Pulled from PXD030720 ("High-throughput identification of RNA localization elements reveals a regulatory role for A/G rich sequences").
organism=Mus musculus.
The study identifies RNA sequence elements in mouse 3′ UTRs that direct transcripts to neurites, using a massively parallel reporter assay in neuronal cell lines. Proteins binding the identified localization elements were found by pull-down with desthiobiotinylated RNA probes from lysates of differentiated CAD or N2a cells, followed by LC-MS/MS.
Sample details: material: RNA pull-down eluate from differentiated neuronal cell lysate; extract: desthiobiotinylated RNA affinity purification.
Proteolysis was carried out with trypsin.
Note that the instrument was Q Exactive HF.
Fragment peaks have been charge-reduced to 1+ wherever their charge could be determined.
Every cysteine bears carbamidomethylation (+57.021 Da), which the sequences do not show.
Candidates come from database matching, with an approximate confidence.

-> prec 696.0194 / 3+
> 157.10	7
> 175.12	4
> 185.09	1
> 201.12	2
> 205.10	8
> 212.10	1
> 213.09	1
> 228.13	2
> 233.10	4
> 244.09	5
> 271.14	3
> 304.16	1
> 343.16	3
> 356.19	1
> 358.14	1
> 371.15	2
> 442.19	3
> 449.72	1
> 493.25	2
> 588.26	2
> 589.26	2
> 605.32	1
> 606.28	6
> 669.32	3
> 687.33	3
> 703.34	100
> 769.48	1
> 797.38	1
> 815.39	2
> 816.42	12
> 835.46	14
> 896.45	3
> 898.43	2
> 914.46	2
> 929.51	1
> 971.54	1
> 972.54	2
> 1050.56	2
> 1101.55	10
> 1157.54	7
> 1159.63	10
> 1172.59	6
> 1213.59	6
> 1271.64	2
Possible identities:
  ETTGAQVQVAGDLLPNSTER - 99%
Mods: none | Chemical formula: C86H144N26O34 | Mass error: +1.2 ppm | Protein: Poly(rC)-binding protein 4 (Pcbp4, P57724) | Measured neutral mass: 2085.036 Da | Order not shown by the fragments: E1-Q6, G11-D12, N16-T18
Identified fragments:
175.12: y_1 +R
304.16: y_2 +E
606.28: y_5 +NST
703.34: y_6 +P
816.42: y_7 +L
929.51: y_8 +L
1101.55: y_10 +GD
1172.59: y_11 +A
588.26: b_6
687.33: b_7 +V
815.39: b_8 +Q
914.46: b_9 +V
1157.54: b_12 +AGD
589.26: y_5-NH3
213.09: b_2-H2O
371.15: b_4-H2O
442.19: b_5-H2O
669.32: b_7-H2O
797.38: b_8-H2O
896.45: b_9-H2O
212.10: internal PN
228.13: internal QV
244.09: internal AGD
343.16: internal VAGD
356.19: internal QVQ